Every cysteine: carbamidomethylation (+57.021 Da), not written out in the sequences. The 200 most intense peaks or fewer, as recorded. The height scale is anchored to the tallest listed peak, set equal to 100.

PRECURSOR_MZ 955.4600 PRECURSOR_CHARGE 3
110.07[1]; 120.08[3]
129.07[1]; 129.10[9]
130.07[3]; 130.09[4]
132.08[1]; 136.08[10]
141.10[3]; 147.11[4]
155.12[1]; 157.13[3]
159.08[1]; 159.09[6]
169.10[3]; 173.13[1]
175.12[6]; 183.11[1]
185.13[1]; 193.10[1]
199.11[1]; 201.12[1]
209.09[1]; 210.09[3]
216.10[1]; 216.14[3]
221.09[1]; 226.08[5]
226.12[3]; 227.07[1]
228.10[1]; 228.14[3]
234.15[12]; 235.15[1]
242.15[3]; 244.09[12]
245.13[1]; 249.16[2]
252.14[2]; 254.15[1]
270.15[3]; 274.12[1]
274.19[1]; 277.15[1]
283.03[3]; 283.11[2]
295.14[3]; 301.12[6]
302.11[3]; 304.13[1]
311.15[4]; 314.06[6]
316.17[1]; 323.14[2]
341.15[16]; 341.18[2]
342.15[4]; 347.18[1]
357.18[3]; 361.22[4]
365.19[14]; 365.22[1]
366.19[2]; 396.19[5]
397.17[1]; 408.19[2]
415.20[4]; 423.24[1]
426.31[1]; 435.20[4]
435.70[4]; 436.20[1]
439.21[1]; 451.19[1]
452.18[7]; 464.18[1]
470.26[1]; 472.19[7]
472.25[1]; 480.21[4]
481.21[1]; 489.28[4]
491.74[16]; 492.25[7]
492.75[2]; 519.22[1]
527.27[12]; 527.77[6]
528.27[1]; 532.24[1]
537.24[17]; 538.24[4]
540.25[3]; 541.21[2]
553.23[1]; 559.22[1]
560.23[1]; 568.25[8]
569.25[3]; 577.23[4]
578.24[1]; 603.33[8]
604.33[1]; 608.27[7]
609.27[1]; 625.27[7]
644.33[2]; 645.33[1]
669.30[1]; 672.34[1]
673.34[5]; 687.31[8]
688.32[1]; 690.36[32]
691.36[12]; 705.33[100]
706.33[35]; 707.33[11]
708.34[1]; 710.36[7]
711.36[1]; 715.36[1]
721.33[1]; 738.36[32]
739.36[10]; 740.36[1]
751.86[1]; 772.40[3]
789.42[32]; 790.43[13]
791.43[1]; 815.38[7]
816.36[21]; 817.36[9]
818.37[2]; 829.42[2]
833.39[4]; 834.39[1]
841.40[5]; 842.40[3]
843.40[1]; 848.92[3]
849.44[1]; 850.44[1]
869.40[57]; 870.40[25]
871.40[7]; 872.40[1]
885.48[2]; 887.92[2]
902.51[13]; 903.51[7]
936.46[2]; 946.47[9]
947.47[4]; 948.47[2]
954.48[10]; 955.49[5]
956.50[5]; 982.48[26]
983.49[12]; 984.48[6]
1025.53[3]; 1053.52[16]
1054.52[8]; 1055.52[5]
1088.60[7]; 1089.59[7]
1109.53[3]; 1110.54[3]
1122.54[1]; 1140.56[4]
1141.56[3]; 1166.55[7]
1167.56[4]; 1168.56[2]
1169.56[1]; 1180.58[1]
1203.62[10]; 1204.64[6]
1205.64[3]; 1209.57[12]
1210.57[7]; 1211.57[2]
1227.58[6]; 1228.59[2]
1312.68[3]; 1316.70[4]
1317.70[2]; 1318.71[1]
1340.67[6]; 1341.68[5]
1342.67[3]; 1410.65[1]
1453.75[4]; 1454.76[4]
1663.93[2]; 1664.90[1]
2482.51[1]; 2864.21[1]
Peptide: [Acetyl]-NRQEGLMIASSLLNEGYLQPAGDMSK - 0.90
PTMs: acetylation on the N-terminus
Intensity explained: 34%
Bonds covered: 10 of 25
From protein: Pleckstrin (PLEK, P08567)
Precursor neutral mass: 2863.358 Da
Residues whose order the peaks leave open: N1-E15, P20-A21
Fragment matches:
129.07: a1
129.10: y1-H2O
130.09: y1-NH3
136.08: imm Y
147.11: y1
216.14: y2-H2O
226.12: internal PAG
234.15: y2
235.15: y2 13C
244.09: internal AGD
316.17: internal MIA
341.15: internal PAGD
342.15: internal PAGD 13C
347.18: y3-H2O
357.18: internal LNE
365.19: y3
366.19: y3 13C
408.19: y8-H2O^2
464.18: internal NEGY
470.26: internal LLNE
472.19: internal PAGDM
480.21: y4
481.21: y4 13C
519.22: y5-H2O
537.24: y5
538.24: y5 13C
559.22: internal PAGDMS
687.31: y7-H2O
688.32: y7-H2O 13C
705.33: y7
706.33: y7 13C
707.33: y7 13C2
708.34: y7 13C3
815.38: y8-H2O
816.36: y8-NH3
817.36: y8-NH3 13C
818.37: y8-NH3 13C2
833.39: y8
834.39: y8 13C
946.47: y9
947.47: y9 13C
948.47: y9 13C2
1109.53: y10
1110.54: y10 13C
1166.55: y11
1167.56: y11 13C
1168.56: y11 13C2
1169.56: y11 13C3

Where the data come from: The analysed material came from Homo sapiens. The proteins were cleaved with trypsin. Fragmentation = HCD.